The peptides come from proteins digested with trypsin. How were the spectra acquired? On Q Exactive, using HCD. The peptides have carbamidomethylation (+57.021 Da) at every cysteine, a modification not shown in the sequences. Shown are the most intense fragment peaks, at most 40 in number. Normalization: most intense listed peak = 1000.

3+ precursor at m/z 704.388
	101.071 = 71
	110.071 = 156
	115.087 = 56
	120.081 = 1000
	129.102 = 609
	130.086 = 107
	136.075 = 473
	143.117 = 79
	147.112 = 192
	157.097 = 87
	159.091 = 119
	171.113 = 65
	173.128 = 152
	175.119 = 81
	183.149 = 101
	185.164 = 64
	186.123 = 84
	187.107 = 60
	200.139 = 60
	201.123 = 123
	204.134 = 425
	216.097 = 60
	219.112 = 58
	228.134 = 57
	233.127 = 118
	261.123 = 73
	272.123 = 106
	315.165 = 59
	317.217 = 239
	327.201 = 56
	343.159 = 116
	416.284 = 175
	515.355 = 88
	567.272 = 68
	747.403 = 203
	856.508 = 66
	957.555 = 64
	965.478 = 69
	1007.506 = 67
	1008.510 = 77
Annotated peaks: [(147.112, "y1"), (204.134, "y2"), (317.217, "y3"), (416.284, "y4"), (515.355, "y5"), (856.508, "y8"), (957.555, "y9"), (747.403, "b7"), (1007.506, "b9"), (129.102, "y1-H2O"), (130.086, "y1-NH3"), (186.123, "y2-H2O"), (187.107, "y2-NH3"), (143.117, "internal VA-CO"), (171.113, "internal VA"), (200.139, "internal NL-CO"), (216.097, "internal TN"), (219.112, "internal AF"), (228.134, "internal NL"), (233.127, "internal PY-CO"), (261.123, "internal PY"), (327.201, "internal NLV"), (120.081, "imm. F"), (136.075, "imm. Y"), (1008.510, "b9 isotope")]
Peptide: KVVAFSDPYFTNNLVVIGK [0.99]
Modified residues: none
Calculated mass: 2110.1463 Da
Matched intensity: 76%
Backbone bonds with an ion: 9 of 18
Observed mass: 2110.142 Da
Stretches of unproven order: K1-D7, P8-Y9, N12-L14